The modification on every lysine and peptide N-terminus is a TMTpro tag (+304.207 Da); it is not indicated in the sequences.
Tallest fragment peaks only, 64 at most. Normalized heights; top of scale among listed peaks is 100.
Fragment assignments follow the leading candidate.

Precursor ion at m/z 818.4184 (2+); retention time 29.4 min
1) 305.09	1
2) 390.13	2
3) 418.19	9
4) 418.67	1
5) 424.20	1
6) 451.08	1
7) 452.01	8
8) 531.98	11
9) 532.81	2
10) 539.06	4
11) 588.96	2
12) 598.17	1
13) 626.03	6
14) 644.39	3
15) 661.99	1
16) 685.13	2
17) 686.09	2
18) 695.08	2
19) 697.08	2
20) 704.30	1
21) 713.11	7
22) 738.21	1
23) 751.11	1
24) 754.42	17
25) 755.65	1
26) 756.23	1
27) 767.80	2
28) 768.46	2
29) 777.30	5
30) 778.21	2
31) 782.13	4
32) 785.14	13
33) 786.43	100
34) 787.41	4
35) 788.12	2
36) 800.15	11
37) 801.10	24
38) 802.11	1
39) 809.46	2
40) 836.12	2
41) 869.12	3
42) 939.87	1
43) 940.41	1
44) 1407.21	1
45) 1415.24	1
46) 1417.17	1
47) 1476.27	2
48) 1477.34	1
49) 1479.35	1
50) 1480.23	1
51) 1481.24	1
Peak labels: -
Assignment: NM[Oxidation]SNGDVM[Oxidation]K, 0.90
Molecular formula: C54[13C]14H116N14[15N]4O23S2 | Calculated mass: 1634.8253 Da | Precursor error: -1.9 ppm | Backbone bonds with an ion: 0 of 8 | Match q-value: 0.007 | Order not fixed by the main ion series: N1-K9

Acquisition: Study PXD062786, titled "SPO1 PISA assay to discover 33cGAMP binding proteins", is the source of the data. Material from Bacillus phage SPO1 was analysed. Conditions of this sample: material: phage-infected cell lysate; extract: soluble protein after heat treatment (PISA); multiplexed conditions: buffer control, 3′3′-cGAMP 200 µM, 3′3′-cGG 200 µM; heat gradient 48–58 °C. Proteolysis: trypsin. Acquisition details: instrument Orbitrap Eclipse, fragmentation CID. MS2 resolution: low (0.5 m/z tolerance).